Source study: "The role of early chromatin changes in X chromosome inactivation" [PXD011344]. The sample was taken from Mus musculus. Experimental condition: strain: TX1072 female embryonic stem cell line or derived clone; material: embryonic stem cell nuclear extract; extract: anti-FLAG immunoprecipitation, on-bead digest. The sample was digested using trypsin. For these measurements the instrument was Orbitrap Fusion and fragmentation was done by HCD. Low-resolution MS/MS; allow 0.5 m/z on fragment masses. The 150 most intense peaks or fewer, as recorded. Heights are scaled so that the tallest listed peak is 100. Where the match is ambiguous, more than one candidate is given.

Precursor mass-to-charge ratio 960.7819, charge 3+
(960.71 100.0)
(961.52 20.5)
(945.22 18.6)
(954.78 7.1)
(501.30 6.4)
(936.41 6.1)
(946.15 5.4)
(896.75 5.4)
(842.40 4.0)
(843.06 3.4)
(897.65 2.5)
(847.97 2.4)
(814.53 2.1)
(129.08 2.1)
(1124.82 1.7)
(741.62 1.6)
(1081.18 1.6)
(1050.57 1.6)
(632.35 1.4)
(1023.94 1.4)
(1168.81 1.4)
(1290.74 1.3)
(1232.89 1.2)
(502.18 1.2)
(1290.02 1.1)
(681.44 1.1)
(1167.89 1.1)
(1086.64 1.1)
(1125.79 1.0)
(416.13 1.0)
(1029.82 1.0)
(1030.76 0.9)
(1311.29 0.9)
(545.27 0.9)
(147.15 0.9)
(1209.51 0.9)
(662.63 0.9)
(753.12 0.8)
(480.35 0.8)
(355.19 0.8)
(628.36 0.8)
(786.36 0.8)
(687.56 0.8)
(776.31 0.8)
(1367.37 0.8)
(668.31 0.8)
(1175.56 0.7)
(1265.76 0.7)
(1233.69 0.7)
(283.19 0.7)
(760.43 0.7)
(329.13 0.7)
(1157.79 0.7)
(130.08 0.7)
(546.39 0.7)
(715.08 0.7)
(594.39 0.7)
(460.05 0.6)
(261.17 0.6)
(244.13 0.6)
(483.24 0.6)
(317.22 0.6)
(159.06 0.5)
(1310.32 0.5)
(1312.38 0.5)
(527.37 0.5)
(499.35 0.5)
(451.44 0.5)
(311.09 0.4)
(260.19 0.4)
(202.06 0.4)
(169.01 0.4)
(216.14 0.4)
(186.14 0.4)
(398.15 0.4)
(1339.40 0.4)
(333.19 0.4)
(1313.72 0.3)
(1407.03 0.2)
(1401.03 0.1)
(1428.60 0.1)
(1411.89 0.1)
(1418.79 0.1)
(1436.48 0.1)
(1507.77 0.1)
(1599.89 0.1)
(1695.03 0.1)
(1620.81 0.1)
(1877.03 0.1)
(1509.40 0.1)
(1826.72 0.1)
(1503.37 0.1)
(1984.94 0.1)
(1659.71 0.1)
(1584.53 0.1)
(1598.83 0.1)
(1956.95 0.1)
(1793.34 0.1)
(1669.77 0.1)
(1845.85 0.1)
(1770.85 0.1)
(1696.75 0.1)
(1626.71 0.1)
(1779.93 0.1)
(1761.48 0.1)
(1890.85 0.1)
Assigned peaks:
147.15	y1
260.19	y2
317.22	y3
480.35	y4
681.44	y7
1050.57	y11
594.39	y12 2+
847.97	y16 2+
896.75	y17 2+
945.22	y18 2+
1023.94	y20 2+
1081.18	y21 2+
1124.82	y22 2+
1232.89	y24 2+
1290.02	y25 2+
416.13	b4
545.27	b5
632.35	b6
1367.37	b27 2+
129.08	y1-H2O
283.19	b3-H2O
954.78	prec-H2O 3+
159.06	imm(W)
Proposed sequence: DGKDESSNSAPPPWSHHGQALGGSYGLK as its M+1 isotope
Est. probability: 80%
Other contenders: DGKDESSN(+0.98)SAPPPWSHHGQALGGSYGLK (prob. 5%)
The 1 Da shift has two readings: isotope or deamidation.
From protein: Protein cordon-bleu (Cobl, Q5NBX1) | Location: 750-777